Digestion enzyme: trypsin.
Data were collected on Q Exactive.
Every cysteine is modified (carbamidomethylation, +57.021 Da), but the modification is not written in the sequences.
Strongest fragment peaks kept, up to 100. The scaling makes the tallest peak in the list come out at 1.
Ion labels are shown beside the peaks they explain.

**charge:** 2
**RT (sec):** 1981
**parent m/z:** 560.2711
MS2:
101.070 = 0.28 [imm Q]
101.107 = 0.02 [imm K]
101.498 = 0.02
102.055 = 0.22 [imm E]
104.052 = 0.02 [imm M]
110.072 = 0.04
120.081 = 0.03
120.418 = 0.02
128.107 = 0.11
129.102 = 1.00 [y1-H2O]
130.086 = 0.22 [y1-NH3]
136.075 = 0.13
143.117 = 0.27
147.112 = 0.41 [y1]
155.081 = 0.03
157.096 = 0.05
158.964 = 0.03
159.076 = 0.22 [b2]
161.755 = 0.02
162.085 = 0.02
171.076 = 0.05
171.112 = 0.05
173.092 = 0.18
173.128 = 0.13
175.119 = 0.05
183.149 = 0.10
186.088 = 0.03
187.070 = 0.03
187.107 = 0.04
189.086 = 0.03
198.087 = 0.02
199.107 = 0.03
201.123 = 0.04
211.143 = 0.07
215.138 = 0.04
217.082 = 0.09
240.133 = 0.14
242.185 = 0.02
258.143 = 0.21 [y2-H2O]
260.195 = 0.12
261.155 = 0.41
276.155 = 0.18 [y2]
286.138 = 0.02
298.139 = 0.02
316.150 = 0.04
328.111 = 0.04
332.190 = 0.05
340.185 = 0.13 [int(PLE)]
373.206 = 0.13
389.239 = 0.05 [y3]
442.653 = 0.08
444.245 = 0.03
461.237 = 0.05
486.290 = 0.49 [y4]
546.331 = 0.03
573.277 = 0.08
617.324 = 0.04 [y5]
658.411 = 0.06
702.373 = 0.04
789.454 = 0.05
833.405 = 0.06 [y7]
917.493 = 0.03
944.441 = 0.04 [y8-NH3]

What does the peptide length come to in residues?
The peptide has 10 residues.

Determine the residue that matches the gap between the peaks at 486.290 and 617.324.
Gap 131.034: methionine (M), residue mass 131.040.

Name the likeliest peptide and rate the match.
SAQSEMPLEK
Confidence: near certain
Probable second peptide in the scan: VTDVLQEGQK, 2+, precursor 558.80. Ions: b2 201.123, b3 316.150, y3 332.190, y4 461.237, y6 702.373